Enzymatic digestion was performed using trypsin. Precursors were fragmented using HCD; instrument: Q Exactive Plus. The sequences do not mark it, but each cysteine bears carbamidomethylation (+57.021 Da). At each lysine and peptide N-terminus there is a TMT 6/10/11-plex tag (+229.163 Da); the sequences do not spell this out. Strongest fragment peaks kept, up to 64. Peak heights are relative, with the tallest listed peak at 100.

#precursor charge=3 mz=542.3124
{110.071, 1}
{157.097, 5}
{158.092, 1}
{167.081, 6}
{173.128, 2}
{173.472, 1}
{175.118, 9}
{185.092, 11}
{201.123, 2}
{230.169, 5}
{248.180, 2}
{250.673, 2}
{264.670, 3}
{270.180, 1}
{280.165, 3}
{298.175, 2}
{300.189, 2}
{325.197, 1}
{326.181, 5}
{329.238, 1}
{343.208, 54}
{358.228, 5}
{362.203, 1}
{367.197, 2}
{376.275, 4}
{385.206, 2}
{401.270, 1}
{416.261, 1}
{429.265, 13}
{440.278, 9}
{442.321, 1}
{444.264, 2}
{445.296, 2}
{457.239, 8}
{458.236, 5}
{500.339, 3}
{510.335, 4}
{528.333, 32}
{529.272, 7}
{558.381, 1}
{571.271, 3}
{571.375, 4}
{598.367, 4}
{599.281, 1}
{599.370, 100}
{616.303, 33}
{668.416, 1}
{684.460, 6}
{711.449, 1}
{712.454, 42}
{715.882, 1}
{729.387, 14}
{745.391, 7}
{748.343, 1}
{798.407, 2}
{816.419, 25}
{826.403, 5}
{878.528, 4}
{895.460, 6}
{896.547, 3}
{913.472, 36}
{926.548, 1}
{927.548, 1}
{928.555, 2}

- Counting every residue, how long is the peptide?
  14 amino acid residues.

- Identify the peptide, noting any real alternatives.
  QAVAIPSISADPAR [almost certain]

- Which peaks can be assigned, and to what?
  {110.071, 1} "n/a"
{157.097, 5} "int. PS-CO"
{158.092, 1} "y_1-NH3"
{167.081, 6} "int. PS-H2O"
{173.128, 2} "int. SI-CO"
{173.472, 1} "n/a"
{175.118, 9} "y_1"
{185.092, 11} "int. PS"
{201.123, 2} "int. SI"
{230.169, 5} "whole tag"
{248.180, 2} "n/a"
{250.673, 2} "n/a"
{264.670, 3} "n/a"
{270.180, 1} "n/a"
{280.165, 3} "int. IPS-H2O"
{298.175, 2} "int. IPS"
{300.189, 2} "n/a"
{325.197, 1} "y_3-H2O"
{326.181, 5} "y_3-NH3"
{329.238, 1} "n/a"
{343.208, 54} "y_3"
{358.228, 5} "b_1"
{362.203, 1} "n/a"
{367.197, 2} "n/a"
{376.275, 4} "n/a"
{385.206, 2} "int. PSIS"
{401.270, 1} "a_2"
{416.261, 1} "n/a"
{429.265, 13} "b_2"
{440.278, 9} "n/a"
{442.321, 1} "n/a"
{444.264, 2} "n/a"
{445.296, 2} "n/a"
{457.239, 8} "y_9++"
{458.236, 5} "y_4"
{500.339, 3} "a_3"
{510.335, 4} "n/a"
{528.333, 32} "b_3"
{529.272, 7} "y_5"
{558.381, 1} "n/a"
{571.271, 3} "int. PSISAD"
{571.375, 4} "a_4"
{598.367, 4} "n/a"
{599.281, 1} "y_6-NH3"
{599.370, 100} "b_4"
{616.303, 33} "y_6"
{668.416, 1} "n/a"
{684.460, 6} "a_5"
{711.449, 1} "n/a"
{712.454, 42} "b_5"
{715.882, 1} "n/a"
{729.387, 14} "y_7"
{745.391, 7} "n/a"
{748.343, 1} "n/a"
{798.407, 2} "y_8-H2O"
{816.419, 25} "y_8"
{826.403, 5} "n/a"
{878.528, 4} "b_7-H2O"
{895.460, 6} "y_9-H2O"
{896.547, 3} "n/a"
{913.472, 36} "y_9"
{926.548, 1} "n/a"
{927.548, 1} "n/a"
{928.555, 2} "n/a"

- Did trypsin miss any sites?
  No site was missed.